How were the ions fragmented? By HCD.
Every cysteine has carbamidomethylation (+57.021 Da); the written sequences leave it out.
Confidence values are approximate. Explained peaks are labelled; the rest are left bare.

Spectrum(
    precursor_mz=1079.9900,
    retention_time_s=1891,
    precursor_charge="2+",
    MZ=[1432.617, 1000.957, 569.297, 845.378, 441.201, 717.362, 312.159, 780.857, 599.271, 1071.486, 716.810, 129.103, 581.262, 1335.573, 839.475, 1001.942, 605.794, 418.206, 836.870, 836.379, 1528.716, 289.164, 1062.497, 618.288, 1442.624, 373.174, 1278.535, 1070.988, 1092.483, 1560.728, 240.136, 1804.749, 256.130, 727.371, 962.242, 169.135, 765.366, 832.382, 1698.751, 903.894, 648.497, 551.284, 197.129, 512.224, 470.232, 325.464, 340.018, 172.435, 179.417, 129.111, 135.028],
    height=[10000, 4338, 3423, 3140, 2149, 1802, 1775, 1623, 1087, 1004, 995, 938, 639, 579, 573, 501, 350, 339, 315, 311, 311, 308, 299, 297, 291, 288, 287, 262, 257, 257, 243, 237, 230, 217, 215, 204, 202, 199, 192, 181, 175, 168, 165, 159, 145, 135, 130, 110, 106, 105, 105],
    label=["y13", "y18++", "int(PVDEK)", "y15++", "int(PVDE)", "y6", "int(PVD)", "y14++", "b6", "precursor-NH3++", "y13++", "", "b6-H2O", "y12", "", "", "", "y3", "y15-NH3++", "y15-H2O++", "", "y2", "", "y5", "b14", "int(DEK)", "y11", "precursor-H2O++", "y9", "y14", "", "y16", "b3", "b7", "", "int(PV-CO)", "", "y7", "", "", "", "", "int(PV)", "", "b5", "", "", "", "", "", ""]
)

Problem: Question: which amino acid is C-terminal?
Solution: R = arginine.

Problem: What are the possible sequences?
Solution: {"SAPVDEKPGGEEMDVAEENR": "99%"}

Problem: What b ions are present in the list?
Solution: b3, b5, b6, b7 and b14.

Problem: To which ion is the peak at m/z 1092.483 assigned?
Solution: Peak at m/z 1092.483, assigned y9: the last 9 residues (EMDVAEENR), charge 1+.

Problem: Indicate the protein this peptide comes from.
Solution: Testis-specific Y-encoded-like protein 6 (TSPYL6, Q8N831), residues 159 to 178.

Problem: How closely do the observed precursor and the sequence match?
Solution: The theoretical value, m/z 1079.9815, yields a relative error of +7.9 ppm.